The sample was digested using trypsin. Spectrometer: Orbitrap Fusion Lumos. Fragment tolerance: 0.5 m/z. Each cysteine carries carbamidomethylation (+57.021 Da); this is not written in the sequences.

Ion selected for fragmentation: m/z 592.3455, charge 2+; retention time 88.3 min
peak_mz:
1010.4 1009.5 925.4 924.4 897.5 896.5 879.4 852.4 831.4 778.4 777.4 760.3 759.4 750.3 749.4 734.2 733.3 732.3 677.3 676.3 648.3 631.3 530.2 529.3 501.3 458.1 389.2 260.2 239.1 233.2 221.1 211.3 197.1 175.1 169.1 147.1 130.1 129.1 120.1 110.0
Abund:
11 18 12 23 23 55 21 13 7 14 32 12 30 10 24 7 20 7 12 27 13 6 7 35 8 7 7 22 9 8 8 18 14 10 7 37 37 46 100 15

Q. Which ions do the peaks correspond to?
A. y(1) +K 147.1 | y(2) +I 260.2 | b(4) 458.1 | b(5) +A 529.3 | b(6) +F 676.3 | b(7) +T 777.4 | b(8) +F 924.4 | b(2)-NH3 239.1 | b(7)-H2O 759.4 | a(1) 129.1 | a(5) 501.3 | a(6) 648.3 | a(7) 749.4 | y(9)-H2O or a(9) 1009.5 | immonium F 120.1 | b(5)+i 530.2 | b(6)+i 677.3 | b(7)+i 778.4 | b(8)+i 925.4

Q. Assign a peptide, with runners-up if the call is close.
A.
#1 RVTTAFTFIK (99%)

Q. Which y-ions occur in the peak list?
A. y1 and y2.

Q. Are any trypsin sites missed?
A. 1 missed, following R1.

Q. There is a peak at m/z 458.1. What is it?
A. The identity of the m/z 458.1 peak is b(4): the first 4 residues (RVTT), charge 1+.

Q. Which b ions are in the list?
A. b4, b5, b6, b7 and b8.